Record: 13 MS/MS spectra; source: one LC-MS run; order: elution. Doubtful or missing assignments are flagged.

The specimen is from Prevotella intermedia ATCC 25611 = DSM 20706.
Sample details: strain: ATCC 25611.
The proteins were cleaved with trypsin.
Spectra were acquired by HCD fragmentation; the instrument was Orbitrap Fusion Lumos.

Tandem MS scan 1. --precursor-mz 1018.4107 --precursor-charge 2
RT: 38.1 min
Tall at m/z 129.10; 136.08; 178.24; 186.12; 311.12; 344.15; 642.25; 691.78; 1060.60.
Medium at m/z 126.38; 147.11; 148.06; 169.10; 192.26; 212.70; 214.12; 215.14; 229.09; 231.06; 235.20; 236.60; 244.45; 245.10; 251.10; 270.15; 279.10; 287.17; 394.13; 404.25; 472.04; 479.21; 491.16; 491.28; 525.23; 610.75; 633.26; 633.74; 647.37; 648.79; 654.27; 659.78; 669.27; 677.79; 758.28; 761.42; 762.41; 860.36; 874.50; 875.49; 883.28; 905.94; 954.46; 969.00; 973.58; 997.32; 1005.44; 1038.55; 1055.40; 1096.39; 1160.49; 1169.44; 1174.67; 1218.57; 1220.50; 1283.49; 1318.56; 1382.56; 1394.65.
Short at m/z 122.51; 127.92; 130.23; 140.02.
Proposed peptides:
1) TGKPMM[Oxidation]DM[Oxidation]MNNVIDDYE - 0.25
2) TGKPM[Oxidation]MDM[Oxidation]MNNVIDDYE - 0.15
3) TGKPMM[Oxidation]DMM[Oxidation]NNVIDDYE - 0.15
4) TGKPM[Oxidation]M[Oxidation]DMMNNVIDDYE - 0.15
Neutral mass: 2034.807 Da
What each peak is under the best match: 136.08 Y immonium, 148.06 y1, 270.15 b3-17, 287.17 b3, 311.12 y2, 344.15 int. IDD, 394.13 int. DDY, 491.16 int. PMM[Oxidation]D, 633.74 b11-17^2+, 642.25 b11^2+, 654.27 y5, 691.78 b12^2+, 860.36 b8-64, 1055.40 b9, 1169.44 b10, 1283.49 b11, 1318.56 b12-64, 1382.56 b12
Probably co-isolated: VTSANC[Carbamidomethyl]NDLSVINGVSGTVK, 2+, precursor 1018.01. Ions: 147.11 y1, 404.25 y4, 491.28 y5, 647.37 y7, 761.42 y8, 874.50 y9, 1060.60 y11

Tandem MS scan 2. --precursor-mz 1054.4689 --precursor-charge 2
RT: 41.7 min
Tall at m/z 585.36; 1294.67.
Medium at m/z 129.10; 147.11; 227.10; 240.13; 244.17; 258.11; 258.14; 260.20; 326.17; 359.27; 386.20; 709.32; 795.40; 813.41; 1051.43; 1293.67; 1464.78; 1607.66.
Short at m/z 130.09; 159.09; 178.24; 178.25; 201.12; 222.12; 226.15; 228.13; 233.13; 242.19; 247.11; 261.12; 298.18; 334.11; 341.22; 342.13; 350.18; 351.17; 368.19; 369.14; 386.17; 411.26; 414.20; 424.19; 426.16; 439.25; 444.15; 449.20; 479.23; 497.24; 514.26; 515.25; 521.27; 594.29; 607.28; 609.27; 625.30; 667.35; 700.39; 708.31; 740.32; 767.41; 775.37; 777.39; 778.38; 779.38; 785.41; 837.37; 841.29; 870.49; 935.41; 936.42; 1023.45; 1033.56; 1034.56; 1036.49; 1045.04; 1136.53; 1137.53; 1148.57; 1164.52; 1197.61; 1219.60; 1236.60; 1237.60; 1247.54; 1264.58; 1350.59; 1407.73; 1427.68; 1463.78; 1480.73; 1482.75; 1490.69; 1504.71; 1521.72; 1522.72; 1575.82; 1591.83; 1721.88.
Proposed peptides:
1) GLGEM[Oxidation]NPEQLWETTM[Oxidation]DPK - 0.90
Cleavages seen: 10 of 17 | Protein match: DNA gyrase subunit B (gyrB, A0A1P8JI35) | Neutral mass: 2106.923 Da
What each peak is: 129.10 y1-18, 130.09 y1-17, 147.11 y1, 159.09 W immonium, 226.15 y2-18, 228.13 b3, 244.17 y2, 607.28 y5, 708.31 y6, 837.37 y7, 1023.45 y8, 1136.53 y9, 1137.53 y9 isotope, 1264.58 y10, 1490.69 y12
Probably co-isolated: EKQEQGLPYYGLDPEVLK, 2+, precursor 1053.54. Ions: 258.14 b2, 260.20 y2, 359.27 y3, 386.20 b3, 515.25 b4, 585.36 y5, 700.39 y6, 813.41 b7, 870.49 y8, 1033.56 y9, 1293.67 y11, 1463.78 y13, 1521.72 b13, 1591.83 y14

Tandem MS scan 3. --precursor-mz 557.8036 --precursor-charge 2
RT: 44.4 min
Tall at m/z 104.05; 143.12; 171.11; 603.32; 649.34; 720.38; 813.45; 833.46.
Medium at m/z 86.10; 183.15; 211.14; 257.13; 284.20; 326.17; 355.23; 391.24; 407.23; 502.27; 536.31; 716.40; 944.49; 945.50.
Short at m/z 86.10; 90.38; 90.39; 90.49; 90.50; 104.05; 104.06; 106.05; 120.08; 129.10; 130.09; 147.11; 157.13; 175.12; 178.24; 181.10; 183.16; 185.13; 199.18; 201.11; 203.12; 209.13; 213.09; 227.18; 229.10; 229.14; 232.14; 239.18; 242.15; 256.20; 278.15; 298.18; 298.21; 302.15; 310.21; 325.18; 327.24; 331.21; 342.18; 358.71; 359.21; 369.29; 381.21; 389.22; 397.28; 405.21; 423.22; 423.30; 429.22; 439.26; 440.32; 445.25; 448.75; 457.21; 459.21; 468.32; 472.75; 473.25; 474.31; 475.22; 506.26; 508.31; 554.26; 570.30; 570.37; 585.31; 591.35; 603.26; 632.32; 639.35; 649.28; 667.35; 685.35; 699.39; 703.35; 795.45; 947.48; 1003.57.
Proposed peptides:
1) AVMPLPDLMK - 0.99
Cleavages seen: 8 of 9 | Protein match: Ribosomal RNA small subunit methyltransferase G (rsmG, A0A2G8I8A8) | Neutral mass: 1113.593 Da
What each peak is: 86.10 L/I immonium, 104.05 M immonium, 129.10 y1-18, 130.09 y1-17, 143.12 a2, 147.11 y1, 171.11 b2, 183.15 int. PL-28, 201.11 int. MP-28, 211.14 int. PL, 213.09 int. PD, 229.10 int. MP, 278.15 y2, 302.15 b3, 326.17 int. LPD, 342.18 int. MPL, 358.71 y6^2+, 391.24 y3, 407.23 y7^2+, 423.22 int. PLPD, 439.26 int. LPDL, 457.21 int. PDLM, 472.75 y8^2+, 473.25 y8^2+ isotope, 506.26 y4, 536.31 int. PLPDL, 585.31 y5-18, 603.32 y5, 667.35 int. PLPDLM, 716.40 y6, 795.45 y7-18, 813.45 y7, 944.49 y8

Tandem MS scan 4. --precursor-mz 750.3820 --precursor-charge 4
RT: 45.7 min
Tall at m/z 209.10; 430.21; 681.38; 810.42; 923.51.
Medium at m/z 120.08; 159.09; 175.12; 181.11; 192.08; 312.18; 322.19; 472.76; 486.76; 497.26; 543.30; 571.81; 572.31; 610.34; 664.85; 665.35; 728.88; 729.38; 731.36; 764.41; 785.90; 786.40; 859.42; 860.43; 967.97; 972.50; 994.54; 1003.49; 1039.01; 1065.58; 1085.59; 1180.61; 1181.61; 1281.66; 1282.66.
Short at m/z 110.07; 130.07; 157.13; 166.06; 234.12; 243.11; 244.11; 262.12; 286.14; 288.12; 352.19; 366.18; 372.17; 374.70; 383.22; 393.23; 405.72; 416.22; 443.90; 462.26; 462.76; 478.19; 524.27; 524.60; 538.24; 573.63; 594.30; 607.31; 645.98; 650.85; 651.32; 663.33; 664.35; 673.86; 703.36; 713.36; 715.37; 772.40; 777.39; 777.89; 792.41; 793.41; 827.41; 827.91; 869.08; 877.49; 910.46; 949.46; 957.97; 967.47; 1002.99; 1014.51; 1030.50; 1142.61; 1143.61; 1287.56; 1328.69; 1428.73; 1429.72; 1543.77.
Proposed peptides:
1) AHIANSHQILGWQNFTDAAIEALNAHR - 0.99
Cleavages seen: 24 of 26 | Protein match: Uracil-DNA glycosylase (ung, A0A2G8IAK5) | Neutral mass: 2997.499 Da
What each peak is: 110.07 H immonium, 120.08 F immonium, 159.09 W immonium, 175.12 y1, 181.11 a2, 209.10 b2, 234.12 int. NF-28, 243.11 int. QN, 244.11 int. GW, 262.12 int. NF, 288.12 int. TDA, 312.18 y2, 322.19 b3, 366.18 b7^2+, 372.17 int. GWQ, 383.22 y3, 393.23 b4, 405.72 y7^2+, 430.21 b8^2+, 462.26 y8^2+, 478.19 int. NFTD, 486.76 b9^2+, 497.26 y4, 524.27 b14^3+, 524.60 b14^3+ isotope, 543.30 b10^2+, 571.81 b11^2+, 572.31 b11^2+ isotope, 594.30 b6, 610.34 y5, 664.35 y6-17, 664.85 b12^2+, 681.38 y6, 703.36 a7, 713.36 b7-18, 728.88 b13^2+, 729.38 b13^2+ isotope, 731.36 b7, 777.39 b14-17^2+, 777.89 b14-17^2+ isotope, 785.90 b14^2+, 786.40 b14^2+ isotope, 792.41 y7-18, 810.42 y7, 827.41 y15-17^2+, 827.91 y15-17^2+ isotope, 859.42 b8, 860.43 b8 isotope, 923.51 y8, 967.47 b17^2+, 972.50 b9, 994.54 y9, 1002.99 b18^2+, 1065.58 y10, 1085.59 b10, 1142.61 b11, 1143.61 b11 isotope, 1180.61 y11, 1181.61 y11 isotope, 1281.66 y12, 1282.66 y12 isotope, 1328.69 b12, 1428.73 y13, 1429.72 y13 isotope

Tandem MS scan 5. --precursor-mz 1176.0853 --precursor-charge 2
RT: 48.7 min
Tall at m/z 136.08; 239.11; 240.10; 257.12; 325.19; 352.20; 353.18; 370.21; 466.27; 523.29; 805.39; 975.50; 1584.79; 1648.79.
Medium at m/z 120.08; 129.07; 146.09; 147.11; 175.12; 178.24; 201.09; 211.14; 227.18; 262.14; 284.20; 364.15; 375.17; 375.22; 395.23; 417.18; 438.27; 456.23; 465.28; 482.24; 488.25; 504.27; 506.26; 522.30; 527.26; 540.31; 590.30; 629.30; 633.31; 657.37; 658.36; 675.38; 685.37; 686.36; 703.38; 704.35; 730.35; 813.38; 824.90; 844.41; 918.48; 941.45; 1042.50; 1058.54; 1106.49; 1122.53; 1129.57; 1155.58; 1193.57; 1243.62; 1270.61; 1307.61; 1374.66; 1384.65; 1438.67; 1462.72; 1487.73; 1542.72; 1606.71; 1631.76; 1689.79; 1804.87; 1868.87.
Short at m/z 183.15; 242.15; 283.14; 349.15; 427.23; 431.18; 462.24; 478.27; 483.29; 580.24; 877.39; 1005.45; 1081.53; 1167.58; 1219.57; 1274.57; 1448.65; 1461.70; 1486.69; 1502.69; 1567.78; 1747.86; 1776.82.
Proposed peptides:
1) QQILGYPLMNAM[Oxidation]GITAEEIDK - 0.99
Cleavages seen: 18 of 20 | Neutral mass: 2350.156 Da
What each peak is: 136.08 Y immonium, 147.11 y1, 183.15 int. PL-28, 201.09 int. AE, 211.14 int. PL, 227.18 int. IL, 239.11 b2-18, 240.10 b2-17, 242.15 int. QI, 257.12 b2, 262.14 y2, 284.20 int. ILG, 352.20 b3-18, 353.18 b3-17, 370.21 b3, 375.22 y3, 431.18 int. TAEE, 456.23 int. PLMN, 465.28 b4-18, 466.27 b4-17, 483.29 b4, 504.27 y4, 522.30 b5-18, 523.29 b5-17, 527.26 int. PLMNA, 540.31 b5, 633.31 y5, 675.38 a6, 685.37 b6-18, 703.38 b6, 704.35 y6, 805.39 y7, 824.90 y15^2+, 918.48 y8, 975.50 y9, 1058.54 y10-64, 1122.53 y10, 1129.57 y11-64, 1167.58 precursor-17^2+, 1193.57 y11, 1243.62 y12-64, 1307.61 y12, 1374.66 y13-64, 1438.67 y13, 1584.79 y15-64, 1631.76 y15-17, 1648.79 y15, 1747.86 y16-64, 1804.87 y17-64, 1868.87 y17

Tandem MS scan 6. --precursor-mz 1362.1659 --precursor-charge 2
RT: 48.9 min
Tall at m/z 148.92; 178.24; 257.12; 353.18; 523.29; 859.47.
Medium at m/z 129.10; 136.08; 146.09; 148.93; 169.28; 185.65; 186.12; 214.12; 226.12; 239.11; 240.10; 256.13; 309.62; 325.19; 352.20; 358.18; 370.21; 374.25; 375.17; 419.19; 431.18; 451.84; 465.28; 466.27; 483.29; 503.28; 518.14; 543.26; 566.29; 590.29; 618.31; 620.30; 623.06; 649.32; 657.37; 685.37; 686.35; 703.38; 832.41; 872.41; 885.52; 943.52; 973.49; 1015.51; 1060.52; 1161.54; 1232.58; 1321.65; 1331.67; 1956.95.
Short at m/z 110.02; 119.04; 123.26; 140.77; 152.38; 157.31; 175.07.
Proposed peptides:
1) QQILGYPLM[Oxidation]NAM[Oxidation]GITAEEIDKNIE - 0.90
Cleavages seen: 9 of 23 | Neutral mass: 2722.317 Da
What each peak is: 136.08 Y immonium, 239.11 b2-18, 240.10 b2-17, 257.12 b2, 352.20 b3-18, 353.18 b3-17, 358.18 int. PLM[Oxidation], 370.21 b3, 375.17 int. LM[Oxidation]N, 419.19 int. M[Oxidation]GIT, 465.28 b4-18, 466.27 b4-17, 483.29 b4, 503.28 y4, 523.29 b5-17, 543.26 int. PLM[Oxidation]NA, 618.31 y5, 685.37 b6-18, 686.35 b6-17, 703.38 b6, 832.41 y15^2+, 1060.52 y9, 1331.67 y12, 1956.95 y18-64

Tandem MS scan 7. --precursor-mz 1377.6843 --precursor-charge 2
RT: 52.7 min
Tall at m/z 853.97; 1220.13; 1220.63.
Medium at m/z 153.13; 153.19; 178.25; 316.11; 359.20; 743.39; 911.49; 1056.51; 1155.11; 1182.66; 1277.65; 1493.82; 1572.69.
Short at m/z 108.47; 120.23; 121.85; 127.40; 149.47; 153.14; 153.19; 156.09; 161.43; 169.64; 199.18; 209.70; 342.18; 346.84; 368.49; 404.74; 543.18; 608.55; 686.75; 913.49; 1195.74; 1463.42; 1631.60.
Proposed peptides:
1) AEDMPFLEDGRPVDLVLNPMGVPSR - 0.90
Cleavages seen: 8 of 24 | Protein match: DNA-directed RNA polymerase subunit beta (rpoB, A0A2D3LHQ5) | Neutral mass: 2753.354 Da
What each peak is: 316.11 b3, 342.18 y3-17, 359.20 y3, 743.39 y7, 853.97 y16^2+, 911.49 y17^2+, 1182.66 y11, 1220.13 y22^2+, 1220.63 y22^2+ isotope, 1277.65 y23^2+, 1493.82 y14, 1572.69 b14

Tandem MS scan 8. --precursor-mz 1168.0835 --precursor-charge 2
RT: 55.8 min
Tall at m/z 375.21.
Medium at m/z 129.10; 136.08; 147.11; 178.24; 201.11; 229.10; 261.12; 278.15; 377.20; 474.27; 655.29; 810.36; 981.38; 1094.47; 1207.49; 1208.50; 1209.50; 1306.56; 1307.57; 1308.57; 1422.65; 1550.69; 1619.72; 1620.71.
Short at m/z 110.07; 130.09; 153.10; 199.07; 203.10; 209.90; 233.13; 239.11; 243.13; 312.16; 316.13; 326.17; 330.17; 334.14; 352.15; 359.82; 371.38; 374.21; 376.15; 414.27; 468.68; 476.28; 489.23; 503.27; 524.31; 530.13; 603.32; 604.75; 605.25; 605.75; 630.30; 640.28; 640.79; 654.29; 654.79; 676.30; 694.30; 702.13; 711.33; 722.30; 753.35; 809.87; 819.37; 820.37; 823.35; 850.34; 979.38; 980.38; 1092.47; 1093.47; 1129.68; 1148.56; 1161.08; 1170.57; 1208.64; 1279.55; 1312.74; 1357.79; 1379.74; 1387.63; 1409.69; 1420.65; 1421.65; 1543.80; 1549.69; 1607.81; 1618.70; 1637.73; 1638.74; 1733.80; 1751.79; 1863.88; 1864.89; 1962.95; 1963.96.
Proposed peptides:
1) YSTMTHEELDVLESILVPMK - 0.99
Cleavages seen: 10 of 19 | Neutral mass: 2334.152 Da
What each peak is: 110.07 H immonium, 129.10 y1-18, 130.09 y1-17, 136.08 Y immonium, 147.11 y1, 261.12 y2-17, 278.15 y2, 312.16 int. LES-18, 330.17 int. LES, 334.14 b3-18, 352.15 b3, 375.21 y3, 474.27 y4, 850.34 b7, 979.38 b8, 1092.47 b9, 1207.49 b10, 1306.56 b11

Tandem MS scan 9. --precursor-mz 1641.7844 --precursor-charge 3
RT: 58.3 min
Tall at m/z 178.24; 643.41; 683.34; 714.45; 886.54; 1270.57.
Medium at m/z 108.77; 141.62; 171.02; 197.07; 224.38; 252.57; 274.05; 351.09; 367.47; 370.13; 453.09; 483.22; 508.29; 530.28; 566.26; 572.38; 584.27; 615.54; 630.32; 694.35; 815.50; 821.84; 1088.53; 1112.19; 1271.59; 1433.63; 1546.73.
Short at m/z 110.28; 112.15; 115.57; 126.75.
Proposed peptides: unknown
Neutral mass: 4922.331 Da

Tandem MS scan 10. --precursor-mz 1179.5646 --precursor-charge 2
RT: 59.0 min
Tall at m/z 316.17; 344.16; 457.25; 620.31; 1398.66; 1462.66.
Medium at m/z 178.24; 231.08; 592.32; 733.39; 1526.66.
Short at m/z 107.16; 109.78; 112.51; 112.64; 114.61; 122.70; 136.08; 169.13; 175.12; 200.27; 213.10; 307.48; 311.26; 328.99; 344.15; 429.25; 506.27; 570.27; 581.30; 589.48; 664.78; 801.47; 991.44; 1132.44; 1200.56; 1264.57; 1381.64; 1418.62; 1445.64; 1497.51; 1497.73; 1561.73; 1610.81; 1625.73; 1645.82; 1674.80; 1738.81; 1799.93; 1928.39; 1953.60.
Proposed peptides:
1) [Acetyl]-MGILYLVPTPVGNM[Oxidation]EDM[Oxidation]TFR - 0.99
Cleavages seen: 10 of 19 | Protein match: Ribosomal RNA small subunit methyltransferase I (rsmI, A0AAD1BHR2) | Neutral mass: 2357.115 Da
What each peak is: 136.08 Y immonium, 175.12 y1, 231.08 b2, 316.17 a3, 344.16 b3, 429.25 a4, 457.25 b4, 506.27 y4-64, 570.27 y4, 592.32 a5, 620.31 b5, 664.78 y11^2+, 733.39 b6, 1132.44 y9, 1264.57 y11-64, 1462.66 y13-64, 1526.66 y13, 1561.73 y14-64, 1625.73 y14, 1738.81 y15

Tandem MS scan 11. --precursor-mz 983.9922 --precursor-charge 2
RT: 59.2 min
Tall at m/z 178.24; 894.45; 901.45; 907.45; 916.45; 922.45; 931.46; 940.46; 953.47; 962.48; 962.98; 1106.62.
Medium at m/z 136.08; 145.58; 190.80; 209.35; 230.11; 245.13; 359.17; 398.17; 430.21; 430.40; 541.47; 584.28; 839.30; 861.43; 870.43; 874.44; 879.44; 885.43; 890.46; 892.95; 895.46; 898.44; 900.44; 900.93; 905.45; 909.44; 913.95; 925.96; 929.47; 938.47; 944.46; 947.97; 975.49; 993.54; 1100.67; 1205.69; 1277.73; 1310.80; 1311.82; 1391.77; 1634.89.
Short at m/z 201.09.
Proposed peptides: unidentified
Neutral mass: 1965.970 Da

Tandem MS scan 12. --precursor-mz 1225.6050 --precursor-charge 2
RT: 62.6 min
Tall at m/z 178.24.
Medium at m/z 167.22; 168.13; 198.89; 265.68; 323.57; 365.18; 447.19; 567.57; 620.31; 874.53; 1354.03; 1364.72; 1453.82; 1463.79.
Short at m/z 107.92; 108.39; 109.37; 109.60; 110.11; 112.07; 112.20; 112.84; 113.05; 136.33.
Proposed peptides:
1) [Acetyl]-M[Oxidation]KEFETYVFDLDGTLLETLK - 0.60
Neutral mass: 2449.195 Da
What each peak is: 447.19 b3, 874.53 y8, 1364.72 y12, 1463.79 y13

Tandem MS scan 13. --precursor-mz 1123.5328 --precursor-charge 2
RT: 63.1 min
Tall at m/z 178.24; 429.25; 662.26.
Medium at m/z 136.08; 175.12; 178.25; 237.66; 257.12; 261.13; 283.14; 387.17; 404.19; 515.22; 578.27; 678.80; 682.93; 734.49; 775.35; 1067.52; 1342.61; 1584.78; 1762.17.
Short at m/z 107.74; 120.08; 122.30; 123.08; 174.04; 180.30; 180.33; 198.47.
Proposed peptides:
1) [Gln->pyro-Glu]-QFQQM[Oxidation]LIQYFDFTQPNAK - 0.90
Cleavages seen: 6 of 17 | Neutral mass: 2245.051 Da
What each peak is: 120.08 F immonium, 136.08 Y immonium, 257.12 int. QQ, 261.13 int. M[Oxidation]L, 283.14 int. PNA, 387.17 b3, 404.19 int. FQQ, 429.25 y4, 515.22 b4, 662.26 b5, 775.35 b6, 1067.52 y9